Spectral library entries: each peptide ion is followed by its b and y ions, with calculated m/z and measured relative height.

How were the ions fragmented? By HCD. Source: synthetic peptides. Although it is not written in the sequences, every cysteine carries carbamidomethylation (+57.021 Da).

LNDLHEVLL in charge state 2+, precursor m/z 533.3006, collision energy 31
132.102	490	y1
228.134	100	b2
245.186	270	y2
343.161	70	b3
361.677	140	b6²⁺
411.211	50	b7²⁺
593.304	150	b5
610.356	40	y5
722.347	619	b6
821.415	999	b7
838.467	50	y7
934.499	260	b8
952.510	90	y8

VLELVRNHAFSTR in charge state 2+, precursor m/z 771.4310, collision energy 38
175.119	999	y1
213.160	869	b2
276.167	190	y2
342.202	849	b3
363.199	110	y3
455.286	140	b4
481.283	360	b8²⁺
510.267	230	y4
516.801	210	b9²⁺
544.291	130	y9²⁺
581.304	270	y5
600.833	569	y10²⁺
710.456	190	b6
718.363	380	y6
824.499	220	b7
832.406	599	y7
961.558	180	b8
1032.595	170	b9
1179.663	80	b10

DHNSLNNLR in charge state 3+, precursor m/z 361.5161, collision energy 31
175.119	529	y1
184.072	30	b3²⁺
227.588	40	b4²⁺
253.093	999	b2
288.203	290	y2
367.136	689	b3
402.246	360	y3
454.168	739	b4
516.289	809	y4
567.252	30	b5

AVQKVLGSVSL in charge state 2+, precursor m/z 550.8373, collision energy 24
132.102	180	y1
171.113	200	b2
219.134	999	y2
299.171	100	b3
318.202	60	y3
392.240	50	b8²⁺
427.266	30	b4
441.774	80	b9²⁺
462.256	170	y5
465.785	140	y9²⁺
485.290	230	b10²⁺
515.319	30	y10²⁺
526.335	150	b5
575.340	70	y6
639.419	420	b6
696.440	110	b7
783.472	270	b8
802.503	120	y8
882.541	599	b9
930.562	280	y9
969.573	70	b10

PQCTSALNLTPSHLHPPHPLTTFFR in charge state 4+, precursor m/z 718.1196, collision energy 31
175.119	37	y1
226.119	262	b2
386.149	50	b3
441.248	62	y7²⁺
487.197	50	b4
509.777	25	y8²⁺
595.318	187	y15³⁺
606.830	462	y10²⁺
629.000	50	y16³⁺
645.266	225	b6
671.351	125	y5
675.359	125	y11²⁺
731.901	50	y12²⁺
758.350	112	b7
800.431	125	y13²⁺
843.947	100	y14²⁺
872.393	300	b8
881.488	287	y7
892.473	999	y15²⁺
942.997	262	y16²⁺
999.539	137	y17²⁺
1056.561	125	y18²⁺
1115.600	112	y9
1212.652	624	y10
1349.711	137	y11